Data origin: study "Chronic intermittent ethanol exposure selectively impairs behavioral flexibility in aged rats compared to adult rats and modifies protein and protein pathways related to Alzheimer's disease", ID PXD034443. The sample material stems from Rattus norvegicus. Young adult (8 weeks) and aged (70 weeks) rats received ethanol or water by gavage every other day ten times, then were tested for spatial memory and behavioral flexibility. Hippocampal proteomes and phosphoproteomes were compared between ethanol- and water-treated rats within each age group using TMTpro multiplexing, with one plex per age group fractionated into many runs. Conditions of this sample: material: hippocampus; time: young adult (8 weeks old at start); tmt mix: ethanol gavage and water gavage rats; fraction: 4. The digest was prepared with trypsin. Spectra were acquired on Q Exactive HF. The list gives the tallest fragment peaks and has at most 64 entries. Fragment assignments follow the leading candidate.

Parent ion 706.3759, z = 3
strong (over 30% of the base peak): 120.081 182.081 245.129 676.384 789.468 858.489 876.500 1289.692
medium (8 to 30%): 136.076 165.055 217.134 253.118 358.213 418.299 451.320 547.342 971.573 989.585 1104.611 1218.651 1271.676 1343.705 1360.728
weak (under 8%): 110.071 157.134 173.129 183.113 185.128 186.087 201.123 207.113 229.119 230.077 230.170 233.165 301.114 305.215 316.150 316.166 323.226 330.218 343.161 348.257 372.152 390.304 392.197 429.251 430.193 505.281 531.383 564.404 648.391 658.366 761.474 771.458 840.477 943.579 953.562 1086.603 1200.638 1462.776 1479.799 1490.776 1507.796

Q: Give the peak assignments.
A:
b9: 1289.69
b3: 676.38
b4: 789.47
b5-H2O: 858.49
b5: 876.50
y1: 182.08
internal FP: 245.13
immonium F: 120.08
internal FP-CO: 217.13
immonium Y: 136.08
b7: 1104.61
y2: 253.12
b6-H2O: 971.57
b2: 547.34
b1: 418.30
internal PFL: 358.21
b10: 1360.73
b8: 1218.65
b9-H2O: 1271.68
b6: 989.59
b10-NH3: 1343.71
internal SLD: 316.15
intact tag: 305.22
internal LS: 201.12
b11: 1507.80
internal DNA: 301.11
internal FPF: 392.20
internal PFLA: 429.25
b8-H2O: 1200.64
a4: 761.47
internal LA-CO: 157.13
a3: 648.39
internal LS-CO: 173.13
internal LDN: 343.16
internal LA: 185.13
b11-NH3: 1490.78
b4-H2O: 771.46
internal DN: 230.08
b7-H2O: 1086.60
internal DNAA: 372.15
a1: 390.30
internal NA: 186.09
internal AFP: 316.17
internal SLDN: 430.19
internal LS-H2O: 183.11
a11: 1479.80
internal LD: 229.12
internal FPFL: 505.28

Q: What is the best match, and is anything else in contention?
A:
* (+304.21)-IEELSLDNAAFPFLAY - 99%

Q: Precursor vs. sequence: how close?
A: Computed m/z 706.3757, giving +0.3 ppm error.

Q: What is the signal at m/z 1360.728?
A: The ion b10 accounts for m/z 1360.728: the first 10 residues (IEELSLDNAA), charge 1+.

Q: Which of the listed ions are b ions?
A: b1, b2, b3, b4, b5, b6, b7, b8, b9, b10 and b11.